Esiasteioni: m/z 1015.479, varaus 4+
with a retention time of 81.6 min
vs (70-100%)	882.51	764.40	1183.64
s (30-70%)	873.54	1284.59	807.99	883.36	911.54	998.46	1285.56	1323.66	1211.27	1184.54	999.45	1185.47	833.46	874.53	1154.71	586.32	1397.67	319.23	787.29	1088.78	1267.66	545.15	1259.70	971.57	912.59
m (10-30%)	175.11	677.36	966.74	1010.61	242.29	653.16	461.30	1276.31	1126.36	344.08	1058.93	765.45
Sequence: IRSTST[+79.9663]PNVHMVSTTAPMDSNLIQLTGQSFSTDAAGSR (confidence 0.35); or IRSTSTPNVHMVS[+79.9663]TTAPMDSNLIQLTGQSFSTDAAGSR (confidence 0.15); or IRSTSTPNVHMVST[+79.9663]TAPMDSNLIQLTGQSFSTDAAGSR (confidence 0.10); or IRSTS[+79.9663]TPNVHMVSTTAPMDSNLIQLTGQSFSTDAAGSR (confidence 0.05)
Peak identities (top candidate):
175.11: y1
319.23: y3
461.30: y5
677.36: y7
764.40: y8
911.54: y9
998.46: y10
1126.36: y11
1183.64: y12
1284.59: y13
1397.67: y14
1154.71: b21^2+
1211.27: b22^2+
807.99: b22^3+
1267.66: b23^2+
1276.31: y25-H2O^2+
833.46: b16-H3PO4^2+
242.29: a2
653.16: b11^2+ or b12-H3PO4^2+
765.45: y8 isotope
912.59: y9 isotope
1184.54: y12 isotope
1285.56: y13 isotope

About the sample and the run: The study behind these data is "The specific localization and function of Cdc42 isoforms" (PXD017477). The specimen is from Homo sapiens. Experimental condition: strain: HEK; material: cell lysate; extract: GFP-Trap immunoprecipitation, on-bead trypsin/LysC digest; time: 2 days after transfection. The protease used was trypsin. MS instrument: Orbitrap Fusion | fragmentation: HCD. Fragment m/z values are accurate only to about 0.5.